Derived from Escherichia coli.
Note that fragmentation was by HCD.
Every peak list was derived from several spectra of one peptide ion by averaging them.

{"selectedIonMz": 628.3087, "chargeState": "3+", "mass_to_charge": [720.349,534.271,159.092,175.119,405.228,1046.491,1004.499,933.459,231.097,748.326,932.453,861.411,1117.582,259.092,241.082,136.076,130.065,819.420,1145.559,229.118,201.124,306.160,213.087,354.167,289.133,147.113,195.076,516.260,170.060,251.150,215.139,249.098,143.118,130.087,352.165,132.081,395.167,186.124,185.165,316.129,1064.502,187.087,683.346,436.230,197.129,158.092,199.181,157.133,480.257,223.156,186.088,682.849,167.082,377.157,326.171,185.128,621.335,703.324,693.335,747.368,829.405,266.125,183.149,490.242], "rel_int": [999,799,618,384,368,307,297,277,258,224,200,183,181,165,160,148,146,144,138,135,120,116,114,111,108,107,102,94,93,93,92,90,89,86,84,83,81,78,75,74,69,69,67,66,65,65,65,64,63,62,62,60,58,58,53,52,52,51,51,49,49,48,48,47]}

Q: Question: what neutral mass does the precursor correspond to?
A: The m/z less the proton mass (1.00728), all multiplied by 3, is 1881.904 Da.

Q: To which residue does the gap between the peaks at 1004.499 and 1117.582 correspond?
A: The observed gap, 113.083, agrees with the residue mass of leucine or isoleucine (L/I), 113.084.

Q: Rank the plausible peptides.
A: EELEQHLANVWEVMR
Estimated probability: 99%

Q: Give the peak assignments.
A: internal LA-CO (157.133), y1-NH3 (158.092), Imm-W (159.092), y1 (175.119), internal LA (185.128), internal AN (186.088), internal EV-CO (201.124), internal HL-CO (223.156), internal EV (229.118), a2 (231.097), b2-H2O (241.082), internal HL (251.150), b2 (259.092), internal QH (266.125), y2-NH3 (289.133), y2 (306.160), internal WE (316.129), y5-NH3^2+ (352.165), b3-H2O (354.167), internal EQH-H2O (377.157), internal EQH (395.167), y3 (405.228), internal HLAN (436.230), y4-H2O (516.260), y4 (534.271), y11-H2O^2+ (682.849), y11-NH3^2+ (683.346), y5-NH3 (703.324), y5 (720.349), y12-H2O^2+ (747.368), b6-H2O (748.326), y6 (819.420), b7-H2O (861.411), b8-H2O (932.453), y7 (933.459), y8 (1004.499), b9-H2O (1046.491), b9 (1064.502), y9 (1117.582), b10-H2O (1145.559)